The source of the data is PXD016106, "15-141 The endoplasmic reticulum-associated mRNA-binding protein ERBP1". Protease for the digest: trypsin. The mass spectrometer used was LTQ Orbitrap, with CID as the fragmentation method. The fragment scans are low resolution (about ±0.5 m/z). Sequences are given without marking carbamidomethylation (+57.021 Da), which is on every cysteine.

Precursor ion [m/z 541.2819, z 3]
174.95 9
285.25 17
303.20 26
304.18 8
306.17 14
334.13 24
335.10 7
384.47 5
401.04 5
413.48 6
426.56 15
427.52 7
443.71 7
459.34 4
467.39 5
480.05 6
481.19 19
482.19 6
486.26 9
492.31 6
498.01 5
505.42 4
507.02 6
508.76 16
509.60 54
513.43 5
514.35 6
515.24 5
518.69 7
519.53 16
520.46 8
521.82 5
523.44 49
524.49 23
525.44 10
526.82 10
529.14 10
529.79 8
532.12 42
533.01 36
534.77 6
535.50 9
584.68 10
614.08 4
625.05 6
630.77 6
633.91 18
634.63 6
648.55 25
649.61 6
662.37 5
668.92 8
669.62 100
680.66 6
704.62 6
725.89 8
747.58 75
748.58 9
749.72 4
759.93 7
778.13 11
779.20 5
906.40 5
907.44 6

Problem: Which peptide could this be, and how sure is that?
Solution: NGIAVALSEDHKPDR
Certainty: fairly high, 95%

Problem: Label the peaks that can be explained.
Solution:
mz,ion
669.62,y12++
633.91,y11++
285.25,b3
584.68,y10++
174.95,y1
535.50,precursor-H2O+++
725.89,y13++
492.31,y8++

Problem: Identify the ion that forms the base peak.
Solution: The ion at m/z 669.62 is y12++, corresponding to the last 12 residues (AVALSEDHKPDR), charge 2+.

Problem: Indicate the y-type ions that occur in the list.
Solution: y1, y8, y10, y11, y12 and y13.

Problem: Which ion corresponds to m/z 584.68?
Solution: m/z 584.68 is labelled y10++, which refers to the last 10 residues (ALSEDHKPDR), charge 2+.

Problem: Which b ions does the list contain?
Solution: b3.